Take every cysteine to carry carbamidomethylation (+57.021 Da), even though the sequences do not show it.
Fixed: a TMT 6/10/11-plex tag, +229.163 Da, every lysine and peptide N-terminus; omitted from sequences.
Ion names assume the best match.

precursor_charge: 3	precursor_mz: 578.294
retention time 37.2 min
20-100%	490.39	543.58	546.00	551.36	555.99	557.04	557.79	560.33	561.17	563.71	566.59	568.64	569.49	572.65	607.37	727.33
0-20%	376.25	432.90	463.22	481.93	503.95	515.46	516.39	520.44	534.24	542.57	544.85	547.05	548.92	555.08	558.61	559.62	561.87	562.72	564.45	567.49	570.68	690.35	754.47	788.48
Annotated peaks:
- p-H2O+++, 572.65
- b7++, 490.39
- b8++, 563.71
- y4 or b9++, 607.37
- b5, 727.33
- y7++, 503.95
- b3, 516.39
- y3, 520.44
- y5, 754.47
- y1, 376.25
- b6++, 432.90
- y2, 463.22
Possible sequences:
  TANPNHDM[Oxidation]SGSK: almost certain, 99%
Explained intensity: 25%
Bonds covered: 8 of 11
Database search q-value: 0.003
Taxon: Homo sapiens
Neutral mass: 1731.860 Da

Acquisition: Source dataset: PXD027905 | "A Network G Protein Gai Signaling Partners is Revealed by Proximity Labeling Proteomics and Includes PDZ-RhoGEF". Species sampled: Homo sapiens. The study used BioID2 proximity labeling in intact cells to find proteins that selectively interact with the GTP-bound (active) form of Gαi1. Biotinylated proteins from cells expressing BioID2-tagged Gαi1 constructs, including a constitutively active mutant, were compared by TMT 10-plex quantitative proteomics. All conditions are multiplexed in one pooled, fractionated sample. Proteins were proteolysed with trypsin. MS2 spectra: CID, acquired on Orbitrap Fusion. Fragments were measured at unit resolution, so match them within 0.5 m/z.